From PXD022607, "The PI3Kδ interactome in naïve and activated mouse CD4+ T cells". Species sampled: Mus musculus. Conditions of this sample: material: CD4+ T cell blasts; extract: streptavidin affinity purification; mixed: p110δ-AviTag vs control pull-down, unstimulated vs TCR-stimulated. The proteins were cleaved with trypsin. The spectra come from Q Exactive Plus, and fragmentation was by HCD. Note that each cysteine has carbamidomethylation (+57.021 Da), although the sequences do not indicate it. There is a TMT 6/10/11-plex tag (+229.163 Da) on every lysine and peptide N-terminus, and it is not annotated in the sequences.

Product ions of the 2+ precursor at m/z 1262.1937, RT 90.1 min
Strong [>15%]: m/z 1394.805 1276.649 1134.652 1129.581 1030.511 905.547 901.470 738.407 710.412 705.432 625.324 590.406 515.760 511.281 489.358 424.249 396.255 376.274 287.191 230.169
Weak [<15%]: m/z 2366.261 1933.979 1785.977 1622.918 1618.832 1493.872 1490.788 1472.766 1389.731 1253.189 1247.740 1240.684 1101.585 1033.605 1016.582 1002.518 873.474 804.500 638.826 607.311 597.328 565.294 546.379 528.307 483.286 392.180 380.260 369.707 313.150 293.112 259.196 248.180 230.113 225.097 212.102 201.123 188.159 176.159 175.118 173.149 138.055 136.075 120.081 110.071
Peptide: GHSNIYEVFLTQTVDTLK
Posterior probability: 0.99
Mods: only the fixed ones; Elemental formula: C109[13C]8H185N25[15N]2O34; Taxon: Mus musculus; Residues the ladder does not order: none
Peaks accounted for: {"110.071": "imm H", "120.081": "imm F", "136.075": "imm Y", "201.123": "int TV", "212.102": "int TQ-H2O", "225.097": "int HS", "230.113": "int TQ", "230.169": "intact tag", "259.196": "a1", "287.191": "b1", "293.112": "int YE", "376.274": "y1", "392.180": "int YEV", "396.255": "a2", "424.249": "b2", "483.286": "a3", "489.358": "y2", "511.281": "b3", "590.406": "y3", "597.328": "a4", "607.311": "b4-H2O", "625.324": "b4", "638.826": "b9^2", "705.432": "y4", "710.412": "a5", "738.407": "b5", "804.500": "y5", "873.474": "a6", "901.470": "b6", "905.547": "y6", "1002.518": "a7", "1016.582": "y7-NH3", "1030.511": "b7", "1033.605": "y7", "1101.585": "a8", "1129.581": "b8", "1134.652": "y8", "1247.740": "y9", "1253.189": "p-H2O^2", "1276.649": "b9", "1389.731": "b10", "1394.805": "y10", "1472.766": "b11-H2O", "1490.788": "b11", "1493.872": "y11", "1618.832": "b12", "1622.918": "y12", "1785.977": "y13", "1933.979": "b15"}